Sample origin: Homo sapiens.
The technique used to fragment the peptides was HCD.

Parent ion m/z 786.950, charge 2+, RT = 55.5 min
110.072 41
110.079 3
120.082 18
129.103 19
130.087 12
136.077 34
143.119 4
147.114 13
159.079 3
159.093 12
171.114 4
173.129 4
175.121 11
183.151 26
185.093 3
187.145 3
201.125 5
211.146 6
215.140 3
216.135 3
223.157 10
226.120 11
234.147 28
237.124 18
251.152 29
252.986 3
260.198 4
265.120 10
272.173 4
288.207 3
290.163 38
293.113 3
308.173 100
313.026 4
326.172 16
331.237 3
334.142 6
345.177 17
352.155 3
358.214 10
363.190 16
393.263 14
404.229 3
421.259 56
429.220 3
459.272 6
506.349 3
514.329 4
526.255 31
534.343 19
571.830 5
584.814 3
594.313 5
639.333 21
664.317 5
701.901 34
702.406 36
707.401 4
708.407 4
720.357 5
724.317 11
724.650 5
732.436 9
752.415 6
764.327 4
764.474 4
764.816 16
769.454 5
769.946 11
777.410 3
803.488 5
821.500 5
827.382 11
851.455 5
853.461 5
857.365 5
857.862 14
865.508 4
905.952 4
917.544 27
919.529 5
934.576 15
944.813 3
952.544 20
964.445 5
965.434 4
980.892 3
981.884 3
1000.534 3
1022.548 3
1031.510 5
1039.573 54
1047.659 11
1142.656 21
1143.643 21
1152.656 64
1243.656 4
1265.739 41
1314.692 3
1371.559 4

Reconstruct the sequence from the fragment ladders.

The neutral mass calculated from the precursor m/z 786.950 and charge 2+ is 1571.885 Da.

The y ladder begins at 19.018 (water plus a proton) and is read from the C-terminus:
y1 147.114: +128.096 = K
y2 234.147: +87.033 = S
y3 363.190: +129.043 = E
y4 526.255: +163.065 = Y
y5 639.333: +113.078 = L/I
y6 752.415: +113.082 = L/I
y7 865.508: +113.093 = L/I
y8 952.544: +87.036 = S
y9 1039.573: +87.029 = S
y10 1152.656: +113.083 = L/I
y11 1265.739: +113.083 = L/I
Mass difference, last y ion to MH+: 307.15 = a stretch of undetermined residues

b ions, from the N-terminus, starting at a proton (1.007):
b2 171.114: +170.107 = a gap (could be A + V, or G + L/I, in either order)
b3 308.173: +137.059 = H
b4 421.259: +113.086 = L/I
b5 534.343: +113.084 = L/I
b7 708.407: +174.064 = maybe S + S
b8 821.500: +113.093 = L/I
b9 934.576: +113.076 = L/I
b10 1047.659: +113.083 = L/I

The steps fix [gap 170.107]HLLSSLLLYESK, where a mass stands for residues that they leave open. L stands for leucine or isoleucine, which have the same mass.

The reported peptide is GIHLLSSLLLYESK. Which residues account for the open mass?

GI accounts for the 170.107 gap (calc. 170.106).
The whole peptide comes to 1571.892 Da, against 1571.885 measured.

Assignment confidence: high, 90%
Labelled peaks: Imm-H at 110.072, y_1-H2O at 129.103, y_1-NH3 at 130.087, Imm-Y at 136.077, a_2 at 143.119, y_1 at 147.114, b_2 at 171.114, internal LS-CO at 173.129, internal LS at 201.125, y_2-H2O at 216.135, internal IH-CO at 223.157, y_2 at 234.147, internal IH at 251.152, internal YE-CO at 265.120, b_3-H2O at 290.163, internal YE at 293.113, b_3 at 308.173, y_3-H2O at 345.177, y_3 at 363.190, a_4 at 393.263, b_4 at 421.259, a_5 at 506.349, y_4 at 526.255, b_5 at 534.343, y_5 at 639.333, y_12++ at 701.901, y_12++ iso1 at 702.406, b_7 at 708.407, y_6 at 752.415, b_8-H2O at 803.488, b_8 at 821.500, y_7 at 865.508, b_9 at 934.576, y_8 at 952.544, y_9-NH3 at 1022.548, y_9 at 1039.573, b_10 at 1047.659, y_10 at 1152.656, y_11 at 1265.739